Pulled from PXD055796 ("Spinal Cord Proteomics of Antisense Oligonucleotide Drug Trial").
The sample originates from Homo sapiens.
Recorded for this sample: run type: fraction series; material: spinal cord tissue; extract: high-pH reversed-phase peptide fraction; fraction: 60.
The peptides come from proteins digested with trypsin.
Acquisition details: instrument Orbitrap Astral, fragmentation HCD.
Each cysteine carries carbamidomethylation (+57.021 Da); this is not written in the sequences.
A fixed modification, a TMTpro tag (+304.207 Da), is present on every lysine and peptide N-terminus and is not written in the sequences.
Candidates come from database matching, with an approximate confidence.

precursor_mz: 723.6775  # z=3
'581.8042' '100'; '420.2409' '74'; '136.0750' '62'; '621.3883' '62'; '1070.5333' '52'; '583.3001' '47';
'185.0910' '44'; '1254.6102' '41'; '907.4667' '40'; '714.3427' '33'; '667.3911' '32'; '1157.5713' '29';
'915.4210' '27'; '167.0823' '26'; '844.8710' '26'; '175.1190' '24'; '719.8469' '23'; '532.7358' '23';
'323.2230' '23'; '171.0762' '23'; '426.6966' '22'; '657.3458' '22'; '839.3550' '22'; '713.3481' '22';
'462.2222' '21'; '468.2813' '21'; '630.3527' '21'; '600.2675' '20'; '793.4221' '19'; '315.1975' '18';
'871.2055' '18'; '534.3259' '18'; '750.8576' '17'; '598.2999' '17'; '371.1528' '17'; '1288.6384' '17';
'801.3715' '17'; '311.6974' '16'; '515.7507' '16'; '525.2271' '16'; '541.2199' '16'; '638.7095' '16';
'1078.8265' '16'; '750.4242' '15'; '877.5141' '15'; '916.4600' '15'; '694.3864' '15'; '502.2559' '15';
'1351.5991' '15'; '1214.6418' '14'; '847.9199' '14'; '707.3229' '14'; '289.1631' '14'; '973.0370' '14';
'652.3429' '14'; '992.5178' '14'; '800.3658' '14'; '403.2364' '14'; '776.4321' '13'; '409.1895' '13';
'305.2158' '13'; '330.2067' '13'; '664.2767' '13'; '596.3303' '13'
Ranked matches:
  N(deam)YMSNPSYNYEIVNR [firm]
Matched intensity: 35%; Backbone bonds with an ion: 12 of 14
Interpreted peaks: 175.1190 y1, 289.1631 y2, 630.3527 y5, 793.4221 y6, 907.4667 y7, 1070.5333 y8, 1157.5713 y9, 1254.6102 y10, 420.2409 b1, 583.3001 b2, 714.3427 b3, 801.3715 b4, 915.4210 b5, 719.8469 y12-NH3^2+, 136.0750 Y immonium, 305.2158 intact tag